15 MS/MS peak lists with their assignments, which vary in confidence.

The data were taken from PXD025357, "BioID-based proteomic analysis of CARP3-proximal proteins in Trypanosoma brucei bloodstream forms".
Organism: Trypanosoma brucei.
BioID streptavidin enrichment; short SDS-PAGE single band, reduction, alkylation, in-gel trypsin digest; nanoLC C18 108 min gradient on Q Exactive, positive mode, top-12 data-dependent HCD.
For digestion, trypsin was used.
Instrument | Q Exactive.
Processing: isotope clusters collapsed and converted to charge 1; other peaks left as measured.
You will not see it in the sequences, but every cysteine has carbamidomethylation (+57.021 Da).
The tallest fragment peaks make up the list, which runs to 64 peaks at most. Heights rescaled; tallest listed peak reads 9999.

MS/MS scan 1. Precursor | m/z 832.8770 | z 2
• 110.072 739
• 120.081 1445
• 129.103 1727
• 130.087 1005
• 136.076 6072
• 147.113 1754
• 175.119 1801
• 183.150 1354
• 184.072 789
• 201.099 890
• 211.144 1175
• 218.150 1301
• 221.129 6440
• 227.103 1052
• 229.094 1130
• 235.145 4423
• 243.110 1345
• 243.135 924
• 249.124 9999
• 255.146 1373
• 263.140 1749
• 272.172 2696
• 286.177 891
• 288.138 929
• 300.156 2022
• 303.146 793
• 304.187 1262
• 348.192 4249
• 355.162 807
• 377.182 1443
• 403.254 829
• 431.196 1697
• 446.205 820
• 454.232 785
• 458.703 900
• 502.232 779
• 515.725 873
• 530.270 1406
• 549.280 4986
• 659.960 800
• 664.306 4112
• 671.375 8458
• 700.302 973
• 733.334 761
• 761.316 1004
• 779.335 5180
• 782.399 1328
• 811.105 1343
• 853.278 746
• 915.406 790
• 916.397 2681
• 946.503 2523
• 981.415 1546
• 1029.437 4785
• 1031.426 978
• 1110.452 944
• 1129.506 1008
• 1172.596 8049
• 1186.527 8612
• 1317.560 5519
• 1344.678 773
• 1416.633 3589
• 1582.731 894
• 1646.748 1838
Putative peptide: TFVMGVNHN(+0.98)DYNPR, 99%
Mass error: -1.1 ppm
Observed mass: 1663.739 Da
Fragment annotation: 175.119 y1+; 272.172 y2+; 549.280 y4+; 664.306 y5+; 779.335 y6+; 916.397 y7+; 458.703 y7++; 515.725 y8++; 1129.506 y9+; 1186.527 y10+; 1317.560 y11+; 1416.633 y12+; 249.124 b2+; 348.192 b3+; 255.146 y2-NH3+; 761.316 y6-H2O+; 700.302 y12-NH3++; 221.129 a2+; 288.138 int(VMG); 110.072 imm H; 120.081 imm F; 136.076 imm Y

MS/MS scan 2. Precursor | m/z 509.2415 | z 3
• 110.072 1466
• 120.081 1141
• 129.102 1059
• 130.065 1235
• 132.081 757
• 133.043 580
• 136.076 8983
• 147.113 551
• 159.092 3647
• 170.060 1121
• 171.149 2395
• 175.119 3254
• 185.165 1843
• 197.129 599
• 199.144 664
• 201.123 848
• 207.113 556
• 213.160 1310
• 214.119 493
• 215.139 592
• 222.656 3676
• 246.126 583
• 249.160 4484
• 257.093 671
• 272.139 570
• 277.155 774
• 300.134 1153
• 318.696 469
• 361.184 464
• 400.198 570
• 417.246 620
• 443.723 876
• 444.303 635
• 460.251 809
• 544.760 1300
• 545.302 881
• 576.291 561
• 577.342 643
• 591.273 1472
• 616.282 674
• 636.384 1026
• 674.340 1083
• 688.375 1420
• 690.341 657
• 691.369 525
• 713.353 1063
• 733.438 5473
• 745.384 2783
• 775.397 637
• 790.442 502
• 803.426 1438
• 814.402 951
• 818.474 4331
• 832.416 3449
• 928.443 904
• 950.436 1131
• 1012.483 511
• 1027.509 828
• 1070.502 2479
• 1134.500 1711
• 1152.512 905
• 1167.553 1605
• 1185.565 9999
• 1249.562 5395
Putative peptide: YLPW(+15.99)M(+15.99)DEDIRR, 55%
Observed mass: 1524.703 Da
Fragment annotation: 175.119 y1+; 444.303 y3+; 222.656 y3++; 688.375 y5+; 950.436 y7+; 1152.512 y8+; 1249.562 y9+; 277.155 b2+; 1134.500 y8-H2O+; 1185.565 y9-CH4SO+; 616.282 y9-H2O++; 249.160 a2+; 136.076 imm Y; 159.092 imm W

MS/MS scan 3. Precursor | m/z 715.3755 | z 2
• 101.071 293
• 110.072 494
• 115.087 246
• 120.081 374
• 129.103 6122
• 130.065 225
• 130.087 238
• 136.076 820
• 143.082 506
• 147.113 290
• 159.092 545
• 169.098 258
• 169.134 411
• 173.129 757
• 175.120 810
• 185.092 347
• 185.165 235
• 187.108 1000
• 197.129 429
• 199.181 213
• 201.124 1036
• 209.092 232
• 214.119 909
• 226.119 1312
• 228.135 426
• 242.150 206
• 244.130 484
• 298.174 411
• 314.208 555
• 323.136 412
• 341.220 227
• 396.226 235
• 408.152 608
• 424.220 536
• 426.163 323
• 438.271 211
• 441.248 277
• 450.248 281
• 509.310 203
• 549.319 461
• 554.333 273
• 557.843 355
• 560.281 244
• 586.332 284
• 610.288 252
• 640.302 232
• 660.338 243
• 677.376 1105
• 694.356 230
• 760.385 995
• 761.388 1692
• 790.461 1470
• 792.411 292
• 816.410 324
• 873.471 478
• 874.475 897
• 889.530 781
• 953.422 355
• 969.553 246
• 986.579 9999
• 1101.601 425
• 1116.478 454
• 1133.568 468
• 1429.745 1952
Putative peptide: (+27.99)-GDDKPVIQVQFR, 80%; else GDDK(+27.99)PVIQVQFR, 5%
The peaks do not settle the modification site.
Taxon: Trypanosoma brucei
Observed mass: 1428.736 Da
Fragment annotation for the leading candidate: 175.120 y1+; 450.248 y3+; 549.319 y4+; 677.376 y5+; 790.461 y6+; 889.530 y7+; 986.579 y8+; 557.843 y9++; 640.302 b6+; 969.553 y8-NH3+; 426.163 b4-H2O+; 1429.745 precursor+; 341.220 int(VIQ); 438.271 int(PVIQ); 101.071 imm Q; 120.081 imm F

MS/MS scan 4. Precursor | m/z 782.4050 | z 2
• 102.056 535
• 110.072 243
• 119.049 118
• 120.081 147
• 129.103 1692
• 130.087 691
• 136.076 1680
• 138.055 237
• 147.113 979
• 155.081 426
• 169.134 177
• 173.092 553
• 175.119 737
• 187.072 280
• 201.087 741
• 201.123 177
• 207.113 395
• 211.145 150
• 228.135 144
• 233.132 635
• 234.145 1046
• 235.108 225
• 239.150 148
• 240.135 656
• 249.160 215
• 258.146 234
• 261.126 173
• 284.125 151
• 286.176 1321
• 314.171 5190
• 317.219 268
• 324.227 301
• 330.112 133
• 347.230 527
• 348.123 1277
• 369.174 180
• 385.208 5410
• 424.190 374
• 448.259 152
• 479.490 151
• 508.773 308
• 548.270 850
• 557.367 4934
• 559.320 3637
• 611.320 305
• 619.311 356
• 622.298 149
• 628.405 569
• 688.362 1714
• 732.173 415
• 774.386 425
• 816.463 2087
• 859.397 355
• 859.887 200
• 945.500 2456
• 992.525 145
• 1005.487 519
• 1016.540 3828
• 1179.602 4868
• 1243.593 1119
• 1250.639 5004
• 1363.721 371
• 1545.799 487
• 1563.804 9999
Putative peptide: (+27.99)-TAIAYAEKEPSSLR, 70%; else T(+27.99)AIAYAEKEPSSLR, 15%
The peaks do not settle the modification site.
Taxon: Trypanosoma brucei
Observed mass: 1562.795 Da
Fragment annotation for the leading candidate: 175.119 y1+; 559.320 y5+; 688.362 y6+; 816.463 y7+; 945.500 y8+; 1016.540 y9+; 508.773 y9++; 1179.602 y10+; 1250.639 y11+; 1363.721 y12+; 201.087 b2+; 314.171 b3+; 385.208 b4+; 548.270 b5+; 619.311 b6+; 1005.487 b9+; 102.056 a1+; 173.092 a2+; 286.176 a3+; 1563.804 precursor+; 201.123 int(SL); 207.113 int(AY-CO); 235.108 int(AY); 240.135 int(EK-H2O); 258.146 int(EK); 136.076 imm Y

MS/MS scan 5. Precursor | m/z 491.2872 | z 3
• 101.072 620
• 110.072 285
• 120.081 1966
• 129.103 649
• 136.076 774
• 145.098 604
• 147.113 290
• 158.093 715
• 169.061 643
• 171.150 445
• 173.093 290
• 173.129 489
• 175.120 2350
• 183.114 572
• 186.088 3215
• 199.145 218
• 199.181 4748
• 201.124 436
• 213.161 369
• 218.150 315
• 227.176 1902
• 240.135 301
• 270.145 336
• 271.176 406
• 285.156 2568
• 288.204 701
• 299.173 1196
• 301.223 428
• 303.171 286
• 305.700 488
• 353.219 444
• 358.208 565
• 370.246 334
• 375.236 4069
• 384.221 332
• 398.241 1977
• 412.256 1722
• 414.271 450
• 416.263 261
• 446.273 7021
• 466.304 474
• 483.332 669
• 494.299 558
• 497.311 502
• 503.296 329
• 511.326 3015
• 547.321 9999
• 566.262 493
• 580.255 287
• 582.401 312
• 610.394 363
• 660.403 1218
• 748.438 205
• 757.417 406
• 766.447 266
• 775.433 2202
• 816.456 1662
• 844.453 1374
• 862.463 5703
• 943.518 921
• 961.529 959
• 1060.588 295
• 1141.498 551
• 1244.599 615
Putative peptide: LIGQVVSS(+27.99)LTASLR, 90%
Mass error: -0.6 ppm
Taxon: Trypanosoma brucei
Observed mass: 1470.840 Da
Fragment annotation: 175.120 y1+; 288.204 y2+; 375.236 y3+; 446.273 y4+; 547.321 y5+; 660.403 y6+; 775.433 y7+; 862.463 y8+; 961.529 y9+; 227.176 b2+; 412.256 b4+; 511.326 b5+; 610.394 b6+; 158.093 y1-NH3+; 271.176 y2-NH3+; 358.208 y3-NH3+; 757.417 y7-H2O+; 844.453 y8-H2O+; 943.518 y9-H2O+; 494.299 b5-NH3+; 199.181 a2+; 483.332 a5+; 582.401 a6+; 145.098 int(TA-CO); 171.150 int(VV-CO); 173.093 int(TA); 173.129 int(SL-CO); 183.114 int(SL-H2O); 186.088 int(GQ); 199.145 int(VV); 201.124 int(SL); 285.156 int(GQV); 299.173 int(IGQ); 398.241 int(IGQV); 101.072 imm Q

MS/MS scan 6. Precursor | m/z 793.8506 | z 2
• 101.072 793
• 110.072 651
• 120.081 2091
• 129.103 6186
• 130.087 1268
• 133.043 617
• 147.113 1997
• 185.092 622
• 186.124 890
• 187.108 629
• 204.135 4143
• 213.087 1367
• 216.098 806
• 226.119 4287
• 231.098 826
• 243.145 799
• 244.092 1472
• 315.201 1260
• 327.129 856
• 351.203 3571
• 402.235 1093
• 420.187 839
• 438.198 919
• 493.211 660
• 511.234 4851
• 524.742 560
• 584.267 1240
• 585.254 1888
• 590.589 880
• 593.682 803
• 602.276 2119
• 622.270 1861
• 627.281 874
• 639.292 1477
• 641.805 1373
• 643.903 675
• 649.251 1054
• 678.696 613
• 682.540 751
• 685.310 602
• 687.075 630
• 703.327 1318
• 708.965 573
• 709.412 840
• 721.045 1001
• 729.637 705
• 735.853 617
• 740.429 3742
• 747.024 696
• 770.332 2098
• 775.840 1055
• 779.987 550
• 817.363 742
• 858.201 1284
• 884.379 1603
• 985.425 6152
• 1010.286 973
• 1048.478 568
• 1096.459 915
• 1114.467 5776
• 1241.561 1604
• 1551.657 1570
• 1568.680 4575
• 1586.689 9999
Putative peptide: (+27.99)-TTNKETNMQCFGK, 85%
Mass error: +0.1 ppm
Taxon: Trypanosoma brucei
Observed mass: 1585.687 Da
Fragment annotation: 147.113 y1+; 204.135 y2+; 351.203 y3+; 511.234 y4+; 639.292 y5+; 770.332 y6+; 884.379 y7+; 985.425 y8+; 493.211 y8++; 1114.467 y9+; 231.098 b2+; 602.276 b5+; 703.327 b6+; 817.363 b7+; 129.103 y1-H2O+; 130.087 y1-NH3+; 186.124 y2-H2O+; 187.108 y2-NH3+; 622.270 y5-NH3+; 1096.459 y9-H2O+; 213.087 b2-H2O+; 327.129 b3-H2O+; 584.267 b5-H2O+; 585.254 b5-NH3+; 685.310 b6-H2O+; 1586.689 precursor+; 216.098 int(TN); 243.145 int(NK); 101.072 imm Q; 120.081 imm F; 133.043 imm C(cam)

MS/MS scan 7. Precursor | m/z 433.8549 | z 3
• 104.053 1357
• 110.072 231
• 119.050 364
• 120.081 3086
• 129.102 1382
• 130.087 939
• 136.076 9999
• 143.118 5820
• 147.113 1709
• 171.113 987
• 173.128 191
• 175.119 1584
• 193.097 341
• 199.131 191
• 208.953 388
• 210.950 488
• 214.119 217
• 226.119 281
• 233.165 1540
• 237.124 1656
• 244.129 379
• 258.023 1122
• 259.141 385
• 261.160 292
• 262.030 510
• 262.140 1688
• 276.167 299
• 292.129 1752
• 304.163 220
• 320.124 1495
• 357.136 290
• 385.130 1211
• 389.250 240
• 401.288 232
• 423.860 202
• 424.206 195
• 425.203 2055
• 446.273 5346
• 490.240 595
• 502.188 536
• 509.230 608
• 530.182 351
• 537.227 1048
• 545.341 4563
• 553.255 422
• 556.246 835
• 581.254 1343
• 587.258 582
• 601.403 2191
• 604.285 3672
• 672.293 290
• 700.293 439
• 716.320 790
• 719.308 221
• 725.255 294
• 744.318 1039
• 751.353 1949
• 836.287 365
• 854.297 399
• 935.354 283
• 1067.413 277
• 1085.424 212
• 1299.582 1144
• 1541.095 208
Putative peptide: GLGTVEYMYDK and an aluminium ion in place of three protons (+23.958 Da), position not fixed by the fragments, 90%
Taxon: Trypanosoma brucei
Observed mass: 1298.543 Da
Fragment annotation: 147.113 y1+; 262.140 y2+; 425.203 y3+; 556.246 y4+; 719.308 y5+; 171.113 b2+; 581.254 b6+; 744.318 b7+; 129.102 y1-H2O+; 130.087 y1-NH3+; 244.129 y2-H2O+; 854.297 y6-H2O+; 143.118 a2+; 553.255 a6+; 716.320 a7+; 104.053 imm M; 136.076 imm Y

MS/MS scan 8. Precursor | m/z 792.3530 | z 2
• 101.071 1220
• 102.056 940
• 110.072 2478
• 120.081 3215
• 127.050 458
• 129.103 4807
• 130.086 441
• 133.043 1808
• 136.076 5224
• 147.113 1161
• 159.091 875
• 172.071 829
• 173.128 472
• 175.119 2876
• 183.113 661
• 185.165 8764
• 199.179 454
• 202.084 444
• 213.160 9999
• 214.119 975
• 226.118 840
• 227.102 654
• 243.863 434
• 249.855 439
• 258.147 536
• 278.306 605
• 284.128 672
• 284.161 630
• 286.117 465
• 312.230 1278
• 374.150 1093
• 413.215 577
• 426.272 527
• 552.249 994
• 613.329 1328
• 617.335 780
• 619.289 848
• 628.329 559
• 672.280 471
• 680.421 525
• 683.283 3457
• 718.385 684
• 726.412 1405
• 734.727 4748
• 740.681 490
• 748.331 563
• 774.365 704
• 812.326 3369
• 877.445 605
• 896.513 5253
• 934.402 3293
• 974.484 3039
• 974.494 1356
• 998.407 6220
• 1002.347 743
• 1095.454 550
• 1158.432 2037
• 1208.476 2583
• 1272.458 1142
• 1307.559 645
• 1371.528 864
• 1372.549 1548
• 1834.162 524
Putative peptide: IVVNCWEMSE(+14.02)M(+15.99)R, 80%; else IVVNCWEM(+15.99)SE(+14.02)MR, 5%
The peaks do not settle the modification site.
Observed mass: 1582.691 Da
Fragment annotation for the leading candidate: 175.119 y1+; 552.249 y4+; 683.283 y5+; 812.326 y6+; 998.407 y7+; 1158.432 y8+; 1371.528 y10+; 213.160 b2+; 312.230 b3+; 426.272 b4+; 619.289 y5-CH4SO+; 748.331 y6-CH4SO+; 1208.476 y9-CH4SO+; 1307.559 y10-CH4SO+; 185.165 a2+; 374.150 int(VNC); 102.056 imm E; 133.043 imm C(cam); 159.091 imm W

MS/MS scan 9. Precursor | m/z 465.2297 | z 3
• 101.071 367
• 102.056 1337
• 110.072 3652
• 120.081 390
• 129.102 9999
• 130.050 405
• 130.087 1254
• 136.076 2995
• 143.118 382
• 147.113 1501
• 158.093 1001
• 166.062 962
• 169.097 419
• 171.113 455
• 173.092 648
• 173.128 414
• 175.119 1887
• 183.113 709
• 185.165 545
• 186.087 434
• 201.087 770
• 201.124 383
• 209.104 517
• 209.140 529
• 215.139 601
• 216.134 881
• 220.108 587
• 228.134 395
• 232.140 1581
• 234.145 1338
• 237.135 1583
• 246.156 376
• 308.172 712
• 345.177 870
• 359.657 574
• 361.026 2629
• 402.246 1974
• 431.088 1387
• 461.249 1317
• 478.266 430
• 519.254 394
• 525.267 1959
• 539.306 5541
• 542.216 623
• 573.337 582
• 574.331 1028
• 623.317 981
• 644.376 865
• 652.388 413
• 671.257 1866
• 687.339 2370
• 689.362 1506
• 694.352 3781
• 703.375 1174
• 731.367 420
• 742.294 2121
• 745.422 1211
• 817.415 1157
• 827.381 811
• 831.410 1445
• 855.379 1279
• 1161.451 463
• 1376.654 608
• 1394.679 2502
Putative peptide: CN(-17.03)RQEAIHQVR, 55%; else CNRQ(-17.03)EAIHQVR, 20%
The peaks do not settle the modification site.
Observed mass: 1392.667 Da
Fragment annotation for the leading candidate: 175.119 y1+; 402.246 y3+; 539.306 y4+; 652.388 y5+; 542.216 b4+; 671.257 b5+; 742.294 b6+; 855.379 b7+; 158.093 y1-NH3+; 827.381 a7+; 101.071 imm Q; 102.056 imm E; 110.072 imm H

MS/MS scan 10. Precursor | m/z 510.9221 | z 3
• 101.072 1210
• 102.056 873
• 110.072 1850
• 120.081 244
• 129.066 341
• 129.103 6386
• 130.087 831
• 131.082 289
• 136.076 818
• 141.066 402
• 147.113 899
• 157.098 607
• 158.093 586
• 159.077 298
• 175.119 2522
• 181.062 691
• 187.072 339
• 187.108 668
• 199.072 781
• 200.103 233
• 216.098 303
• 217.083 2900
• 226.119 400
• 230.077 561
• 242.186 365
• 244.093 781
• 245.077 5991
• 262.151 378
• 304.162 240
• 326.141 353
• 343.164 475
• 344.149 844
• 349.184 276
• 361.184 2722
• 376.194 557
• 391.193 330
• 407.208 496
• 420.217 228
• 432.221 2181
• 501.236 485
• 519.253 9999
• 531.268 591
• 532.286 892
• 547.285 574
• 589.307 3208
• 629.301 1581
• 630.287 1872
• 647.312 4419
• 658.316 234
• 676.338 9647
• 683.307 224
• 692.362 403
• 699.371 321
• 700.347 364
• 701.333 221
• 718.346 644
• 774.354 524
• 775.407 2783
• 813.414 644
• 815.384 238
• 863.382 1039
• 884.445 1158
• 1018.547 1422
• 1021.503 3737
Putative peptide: IKN(+0.98)EVNNAQSAGER, 50%; else IKNEVN(+0.98)NAQSAGER, 45%
The peaks do not settle the modification site.
Taxon: Trypanosoma brucei
Observed mass: 1529.744 Da
Fragment annotation for the leading candidate: 175.119 y1+; 304.162 y2+; 361.184 y3+; 432.221 y4+; 519.253 y5+; 647.312 y6+; 718.346 y7+; 242.186 b2+; 699.371 b6+; 813.414 b7+; 407.208 b7++; 884.445 b8+; 158.093 y1-NH3+; 629.301 y6-H2O+; 630.287 y6-NH3+; 216.098 int(SAG); 343.164 int(EVN); 101.072 imm Q; 102.056 imm E

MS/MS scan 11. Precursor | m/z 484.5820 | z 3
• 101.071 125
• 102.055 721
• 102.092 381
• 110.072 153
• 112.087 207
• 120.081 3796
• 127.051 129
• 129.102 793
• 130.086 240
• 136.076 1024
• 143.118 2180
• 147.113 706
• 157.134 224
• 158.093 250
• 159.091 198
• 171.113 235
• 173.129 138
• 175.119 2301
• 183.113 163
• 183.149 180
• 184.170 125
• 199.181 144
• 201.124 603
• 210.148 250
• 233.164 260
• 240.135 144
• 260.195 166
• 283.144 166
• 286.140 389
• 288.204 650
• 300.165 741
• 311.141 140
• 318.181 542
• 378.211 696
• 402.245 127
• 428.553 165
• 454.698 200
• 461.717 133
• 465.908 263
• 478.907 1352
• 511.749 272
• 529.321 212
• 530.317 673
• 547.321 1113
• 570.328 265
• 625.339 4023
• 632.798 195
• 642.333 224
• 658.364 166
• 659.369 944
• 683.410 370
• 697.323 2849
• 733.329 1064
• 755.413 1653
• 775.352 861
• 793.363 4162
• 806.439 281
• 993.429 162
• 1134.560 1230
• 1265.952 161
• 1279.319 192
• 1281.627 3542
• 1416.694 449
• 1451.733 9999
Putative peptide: GLFIIDPQQNLR with a calcium ion in place of two protons (+37.947 Da) (unlocalised), 90%
Taxon: Trypanosoma brucei
Observed mass: 1450.724 Da
Fragment annotation: 175.119 y1+; 288.204 y2+; 402.245 y3+; 658.364 y5+; 755.413 y6+; 378.211 y6++; 454.698 y7++; 1134.560 y9+; 1281.627 y10+; 171.113 b2+; 318.181 b3+; 697.323 b6+; 158.093 y1-NH3+; 632.798 y10-NH3++; 143.118 a2+; 478.907 precursor-NH3+++; 1451.733 precursor+; 101.071 imm Q; 112.087 imm R-NH3; 120.081 imm F

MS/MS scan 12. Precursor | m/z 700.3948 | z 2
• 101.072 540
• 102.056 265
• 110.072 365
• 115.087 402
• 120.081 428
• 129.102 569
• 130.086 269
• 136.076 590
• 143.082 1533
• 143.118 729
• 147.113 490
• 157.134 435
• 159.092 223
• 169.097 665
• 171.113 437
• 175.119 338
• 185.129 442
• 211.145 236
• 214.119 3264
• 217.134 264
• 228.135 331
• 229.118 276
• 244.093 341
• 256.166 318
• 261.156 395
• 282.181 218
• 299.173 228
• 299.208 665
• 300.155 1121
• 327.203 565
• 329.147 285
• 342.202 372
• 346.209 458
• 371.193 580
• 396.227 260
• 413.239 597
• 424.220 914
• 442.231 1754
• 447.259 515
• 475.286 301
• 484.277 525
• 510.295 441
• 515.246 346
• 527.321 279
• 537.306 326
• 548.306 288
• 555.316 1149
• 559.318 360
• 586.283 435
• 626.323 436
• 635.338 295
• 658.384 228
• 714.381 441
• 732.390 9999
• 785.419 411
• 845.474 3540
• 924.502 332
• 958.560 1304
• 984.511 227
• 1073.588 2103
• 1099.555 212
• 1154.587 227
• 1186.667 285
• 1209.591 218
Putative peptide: AAALN(+0.98)IIPSTTGAAK, 99%
Mass error: +2.3 ppm
Taxon: Trypanosoma brucei
Observed mass: 1398.775 Da
Fragment annotation: 147.113 y1+; 346.209 y4+; 447.259 y5+; 548.306 y6+; 635.338 y7+; 732.390 y8+; 845.474 y9+; 958.560 y10+; 1073.588 y11+; 1186.667 y12+; 143.082 b2+; 214.119 b3+; 327.203 b4+; 442.231 b5+; 555.316 b6+; 129.102 y1-H2O+; 130.086 y1-NH3+; 714.381 y8-H2O+; 424.220 b5-H2O+; 115.087 a2+; 299.208 a4+; 527.321 a6+; 157.134 int(AL-CO); 185.129 int(AL); 211.145 int(IP); 229.118 int(LN(+0.98)); 256.166 int(AAL); 300.155 int(ALN(+0.98)); 342.202 int(LN(+0.98)I); 371.193 int(AALN(+0.98)); 413.239 int(ALN(+0.98)I); 515.246 int(PSTTGA)

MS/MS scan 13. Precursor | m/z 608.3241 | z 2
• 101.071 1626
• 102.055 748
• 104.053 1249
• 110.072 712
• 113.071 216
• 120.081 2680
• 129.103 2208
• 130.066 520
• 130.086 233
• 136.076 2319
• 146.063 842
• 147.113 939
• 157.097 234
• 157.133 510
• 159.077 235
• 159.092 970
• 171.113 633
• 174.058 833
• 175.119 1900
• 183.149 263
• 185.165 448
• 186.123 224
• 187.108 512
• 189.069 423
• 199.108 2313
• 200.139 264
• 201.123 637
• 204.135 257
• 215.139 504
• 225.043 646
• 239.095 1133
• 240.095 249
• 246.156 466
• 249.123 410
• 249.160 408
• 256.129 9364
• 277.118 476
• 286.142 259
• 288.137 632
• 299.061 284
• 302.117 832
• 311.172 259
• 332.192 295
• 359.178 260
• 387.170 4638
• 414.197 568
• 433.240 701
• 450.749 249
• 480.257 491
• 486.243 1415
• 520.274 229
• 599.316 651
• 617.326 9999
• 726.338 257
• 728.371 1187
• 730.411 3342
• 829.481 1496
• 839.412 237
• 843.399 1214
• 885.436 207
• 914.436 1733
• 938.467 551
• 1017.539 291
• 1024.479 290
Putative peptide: (+27.99)-AVGMVIPSTQGK, 90%
Mass error: +0.6 ppm
Observed mass: 1214.634 Da
Fragment annotation: 147.113 y1+; 204.135 y2+; 332.192 y3+; 433.240 y4+; 520.274 y5+; 617.326 y6+; 730.411 y7+; 829.481 y8+; 1017.539 y10+; 199.108 b2+; 256.129 b3+; 387.170 b4+; 486.243 b5+; 599.316 b6+; 129.103 y1-H2O+; 130.086 y1-NH3+; 186.123 y2-H2O+; 187.108 y2-NH3+; 171.113 a2+; 359.178 a4+; 157.097 int(VG); 189.069 int(GM); 286.142 int(PST); 288.137 int(VGM); 414.197 int(PSTQ); 101.071 imm Q; 104.053 imm M

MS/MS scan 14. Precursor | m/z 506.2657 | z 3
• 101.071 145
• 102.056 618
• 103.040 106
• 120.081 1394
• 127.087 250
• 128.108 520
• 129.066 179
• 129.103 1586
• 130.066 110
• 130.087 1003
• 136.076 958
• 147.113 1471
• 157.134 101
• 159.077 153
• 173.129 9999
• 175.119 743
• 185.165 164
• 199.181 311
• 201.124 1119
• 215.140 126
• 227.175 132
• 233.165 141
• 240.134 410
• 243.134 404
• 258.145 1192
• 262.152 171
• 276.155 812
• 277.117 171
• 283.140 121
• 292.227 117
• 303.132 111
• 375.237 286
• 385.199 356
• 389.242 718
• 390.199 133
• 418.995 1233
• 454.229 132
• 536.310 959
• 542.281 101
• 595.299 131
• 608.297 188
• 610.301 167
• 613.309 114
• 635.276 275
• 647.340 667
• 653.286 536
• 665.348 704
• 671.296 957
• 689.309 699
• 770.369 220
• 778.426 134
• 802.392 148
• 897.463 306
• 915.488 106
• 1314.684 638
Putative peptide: SLTNSVLIEFLEK, carrying an aluminium ion in place of three protons (+23.958 Da) at an undetermined site, 90%
Taxon: Trypanosoma brucei
Observed mass: 1515.775 Da
Fragment annotation: 147.113 y1+; 276.155 y2+; 389.242 y3+; 536.310 y4+; 689.309 y5+; 802.392 y6+; 915.488 y7+; 201.124 b2+; 129.103 y1-H2O+; 130.087 y1-NH3+; 258.145 y2-H2O+; 130.066 y2-NH3++; 671.296 y5-H2O+; 897.463 y7-H2O+; 542.281 y9-H2O++; 173.129 a2+; 199.181 int(LI-CO); 215.140 int(LT); 227.175 int(LI); 243.134 int(LE); 303.132 int(TNS); 102.056 imm E; 120.081 imm F

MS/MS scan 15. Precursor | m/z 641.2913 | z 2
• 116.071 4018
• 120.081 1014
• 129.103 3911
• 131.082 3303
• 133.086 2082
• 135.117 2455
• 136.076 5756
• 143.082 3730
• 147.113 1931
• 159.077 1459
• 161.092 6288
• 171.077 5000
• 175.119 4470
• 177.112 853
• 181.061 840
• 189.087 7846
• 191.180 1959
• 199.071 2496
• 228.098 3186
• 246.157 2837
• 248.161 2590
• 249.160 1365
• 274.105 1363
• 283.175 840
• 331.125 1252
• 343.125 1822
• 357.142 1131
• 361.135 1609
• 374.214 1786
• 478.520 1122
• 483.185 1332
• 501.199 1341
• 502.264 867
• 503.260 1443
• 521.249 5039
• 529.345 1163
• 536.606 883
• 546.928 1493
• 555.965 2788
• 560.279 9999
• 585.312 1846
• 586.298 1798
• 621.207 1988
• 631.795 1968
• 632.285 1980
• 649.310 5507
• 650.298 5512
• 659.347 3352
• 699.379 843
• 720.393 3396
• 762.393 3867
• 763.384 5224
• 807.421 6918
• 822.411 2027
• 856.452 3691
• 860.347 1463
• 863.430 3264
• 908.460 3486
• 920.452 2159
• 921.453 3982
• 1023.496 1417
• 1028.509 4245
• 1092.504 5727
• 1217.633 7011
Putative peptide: STGDGTLQ(+0.98)M(+15.99)QAR, 35%; else STGDGTLQM(+15.99)QAR isolated at M+1, 15%
The extra dalton could be deamidation or an isotope peak.
Observed mass: 1280.568 Da
Fragment annotation for the leading candidate: 175.119 y1+; 246.157 y2+; 374.214 y3+; 521.249 y4+; 650.298 y5+; 763.384 y6+; 921.453 y8+; 189.087 b2+; 361.135 b4+; 632.285 b7+; 586.298 y5-CH4SO+; 699.379 y6-CH4SO+; 171.077 b2-H2O+; 228.098 b3-H2O+; 343.125 b4-H2O+; 501.199 b6-H2O+; 161.092 a2+; 274.105 int(TGD); 331.125 int(TGDG)